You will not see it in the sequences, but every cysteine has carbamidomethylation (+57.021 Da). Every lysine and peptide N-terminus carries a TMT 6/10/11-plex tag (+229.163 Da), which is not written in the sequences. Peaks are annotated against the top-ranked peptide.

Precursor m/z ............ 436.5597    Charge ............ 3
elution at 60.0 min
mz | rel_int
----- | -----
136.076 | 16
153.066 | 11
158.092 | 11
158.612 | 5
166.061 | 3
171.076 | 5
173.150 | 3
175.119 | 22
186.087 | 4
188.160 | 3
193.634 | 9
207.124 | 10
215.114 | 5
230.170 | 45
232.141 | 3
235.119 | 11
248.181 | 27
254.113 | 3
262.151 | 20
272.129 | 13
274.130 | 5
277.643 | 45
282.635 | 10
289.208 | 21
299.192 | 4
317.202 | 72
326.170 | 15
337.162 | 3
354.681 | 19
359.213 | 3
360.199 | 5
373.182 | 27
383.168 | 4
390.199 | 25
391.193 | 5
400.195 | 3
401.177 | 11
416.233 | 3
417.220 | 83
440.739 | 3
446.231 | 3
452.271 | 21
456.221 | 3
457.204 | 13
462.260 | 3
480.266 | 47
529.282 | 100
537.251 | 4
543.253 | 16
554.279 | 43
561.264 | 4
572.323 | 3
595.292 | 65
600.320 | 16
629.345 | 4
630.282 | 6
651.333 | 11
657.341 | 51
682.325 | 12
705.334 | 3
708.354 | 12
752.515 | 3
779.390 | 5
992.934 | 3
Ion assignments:
158.092 → y1-NH3
175.119 → y1
186.087 → internal GQ
207.124 → internal PH-CO
215.114 → y2-NH3
230.170 → intact tag
232.141 → y2
235.119 → internal PH
277.643 → y5++
289.208 → a1
317.202 → b1
326.170 → y6++
354.681 → y7++
360.199 → y3
390.199 → y8++
400.195 → y4-NH3
417.220 → y4
446.231 → b7++
529.282 → b3
537.251 → y5-NH3
554.279 → y5
572.323 → a4
600.320 → b4
629.345 → a5
651.333 → y6
657.341 → b5
708.354 → y7
779.390 → y8
Interpretation: SPDAGPHGQGR [confident]
PTMs: only the fixed ones
Molecular formula: C51[13C]4H87N18[15N]O18
Monoisotopic mass: 1306.6581 Da
Precursor mass error: -0.6 ppm
Matched intensity: 62%
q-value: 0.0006
Protein: Reticulocalbin-3 (RCN3, Q96D15)
Location: 23-33
Precursor neutral mass: 1306.657 Da
Termini: one end was not made by the enzyme
Stretches of unproven order: P2-D3

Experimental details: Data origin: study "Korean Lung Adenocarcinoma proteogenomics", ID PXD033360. The sample derives from Homo sapiens. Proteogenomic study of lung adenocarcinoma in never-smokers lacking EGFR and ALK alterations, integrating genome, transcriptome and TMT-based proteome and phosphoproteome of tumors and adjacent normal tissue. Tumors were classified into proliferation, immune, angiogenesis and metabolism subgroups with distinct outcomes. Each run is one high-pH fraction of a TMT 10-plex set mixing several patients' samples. Sample details: material: lung tissue; clinical group: never-smoker lung adenocarcinoma without EGFR or ALK alteration; extract: tryptic peptides, high-pH reversed-phase fraction, global proteome; fraction: 15. Digestion enzyme: trypsin. Instrument: Q Exactive; fragmentation: HCD.